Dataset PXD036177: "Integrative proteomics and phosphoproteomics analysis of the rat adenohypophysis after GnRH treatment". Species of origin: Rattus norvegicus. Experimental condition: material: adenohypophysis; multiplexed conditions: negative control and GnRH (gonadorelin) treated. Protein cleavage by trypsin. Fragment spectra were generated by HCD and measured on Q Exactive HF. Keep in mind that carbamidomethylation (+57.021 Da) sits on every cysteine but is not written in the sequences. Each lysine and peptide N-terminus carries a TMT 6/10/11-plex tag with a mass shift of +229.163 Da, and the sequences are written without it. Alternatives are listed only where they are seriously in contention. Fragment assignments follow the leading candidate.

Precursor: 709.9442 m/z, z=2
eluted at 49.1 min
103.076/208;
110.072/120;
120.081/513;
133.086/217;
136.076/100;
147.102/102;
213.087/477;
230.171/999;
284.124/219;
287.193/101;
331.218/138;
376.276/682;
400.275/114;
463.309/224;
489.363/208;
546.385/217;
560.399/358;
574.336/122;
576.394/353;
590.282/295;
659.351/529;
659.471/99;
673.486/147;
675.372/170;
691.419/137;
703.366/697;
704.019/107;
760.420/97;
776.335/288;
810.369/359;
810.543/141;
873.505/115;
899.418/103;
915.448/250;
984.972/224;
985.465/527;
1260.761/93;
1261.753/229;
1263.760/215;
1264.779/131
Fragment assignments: y1 +K = 376.276, y2 +L = 489.363, y3 +G = 546.385, y4 +L = 659.471, b1 +G = 287.193, b2 +L = 400.275, b4 +SS = 574.336, b5 +W = 760.420, b6 +L = 873.505, intact tag = 230.171
ID: GLSSWLGLK
Estimated confidence: 99%
Mods: only the fixed ones | Formula: C61[13C]8H113N13[15N]2O16 | Calculated mass: 1417.8699 Da | Source protein: Synapse-associated protein 1 (Syap1, A6K2N4) | Location: 4-12 | Neutral mass: 1417.874 Da | Residues the ladder does not order: none